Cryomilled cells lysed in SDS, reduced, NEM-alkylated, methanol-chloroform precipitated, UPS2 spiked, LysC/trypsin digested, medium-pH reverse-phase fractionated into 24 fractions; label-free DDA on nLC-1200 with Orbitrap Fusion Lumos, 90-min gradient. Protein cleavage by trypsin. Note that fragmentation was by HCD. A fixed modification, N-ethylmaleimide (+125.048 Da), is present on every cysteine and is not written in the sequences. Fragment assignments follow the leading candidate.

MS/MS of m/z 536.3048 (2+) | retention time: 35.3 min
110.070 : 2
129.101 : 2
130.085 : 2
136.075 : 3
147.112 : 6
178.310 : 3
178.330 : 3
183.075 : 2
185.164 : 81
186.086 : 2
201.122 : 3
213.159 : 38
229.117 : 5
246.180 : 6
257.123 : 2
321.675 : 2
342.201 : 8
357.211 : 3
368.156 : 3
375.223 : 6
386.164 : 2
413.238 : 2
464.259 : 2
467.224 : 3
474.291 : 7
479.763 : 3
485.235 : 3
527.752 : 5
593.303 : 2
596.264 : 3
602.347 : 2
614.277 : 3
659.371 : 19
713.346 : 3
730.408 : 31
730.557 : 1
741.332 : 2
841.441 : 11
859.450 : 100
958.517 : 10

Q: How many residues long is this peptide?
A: Length: 10 residues.

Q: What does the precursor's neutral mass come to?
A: The m/z less the proton mass (1.00728), all multiplied by 2, is 1070.595 Da.

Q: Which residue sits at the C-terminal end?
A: The residue is lysine (K).

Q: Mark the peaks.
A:
mz,ion
129.10,y1-H2O+
130.09,y1-NH3+
147.11,y1+
185.16,a2+
186.09,int(GQ)
201.12,int(VE-CO)
213.16,b2+
229.12,int(VE)
246.18,y2+
257.12,int(AGQ)
321.68,y6-NH3++
342.20,b3+
357.21,y3-H2O+
375.22,y3+
386.16,int(EAGQ)
413.24,b4+
474.29,y4+
479.76,y9++
602.35,y5+
659.37,y6+
730.41,y7+
841.44,y8-H2O+
859.45,y8+
958.52,y9+

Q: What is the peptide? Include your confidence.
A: LVEAGQVEVK, probability 99%